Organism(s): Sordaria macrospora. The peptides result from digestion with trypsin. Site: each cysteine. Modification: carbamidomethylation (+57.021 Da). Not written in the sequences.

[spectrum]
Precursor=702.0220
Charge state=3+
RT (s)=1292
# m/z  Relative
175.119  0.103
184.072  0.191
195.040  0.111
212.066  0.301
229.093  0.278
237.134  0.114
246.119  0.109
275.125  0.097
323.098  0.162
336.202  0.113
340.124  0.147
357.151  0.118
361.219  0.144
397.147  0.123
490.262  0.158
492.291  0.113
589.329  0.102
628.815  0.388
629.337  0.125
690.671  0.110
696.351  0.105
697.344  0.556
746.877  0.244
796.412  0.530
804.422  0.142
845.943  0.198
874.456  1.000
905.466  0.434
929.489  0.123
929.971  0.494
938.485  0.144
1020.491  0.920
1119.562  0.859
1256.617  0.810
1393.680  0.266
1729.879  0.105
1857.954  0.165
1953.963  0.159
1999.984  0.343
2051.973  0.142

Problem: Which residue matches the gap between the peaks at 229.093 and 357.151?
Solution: The gap comes to 128.058. The residue that fits is glutamine (Q), residue mass 128.059.

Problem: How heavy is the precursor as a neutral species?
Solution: 2103.044 Da [(m/z − 1.00728) × 3].

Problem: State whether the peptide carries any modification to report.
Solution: No modification to report.

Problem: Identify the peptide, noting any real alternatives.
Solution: NNQGVVVHHVDTTNVESVR
Posterior probability: 0.99
Close rivals: nothing close

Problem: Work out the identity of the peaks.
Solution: 175.119: y1 | 212.066: b2-NH3 | 229.093: b2 | 237.134: VH internal | 275.125: HH internal | 336.202: VVH internal | 340.124: b3-NH3 | 357.151: b3 | 361.219: y3 | 397.147: b4-NH3 | 490.262: y4 | 589.329: y5 | 628.815: y11^2 | 696.351: parent-NH3^3 | 697.344: y12^2 | 746.877: y13^2 | 796.412: y14^2 | 804.422: y7 | 845.943: y15^2 | 874.456: y16^2 | 905.466: y8 | 929.489: y17-H2O^2 | 929.971: y17-NH3^2 | 938.485: y17^2 | 1020.491: y9 | 1119.562: y10 | 1256.617: y11 | 1393.680: y12 | 1857.954: y17-H2O

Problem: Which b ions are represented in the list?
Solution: b2 and b3.

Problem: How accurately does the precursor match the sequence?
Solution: m/z calculated: 702.0225. Resulting error: -0.7 ppm.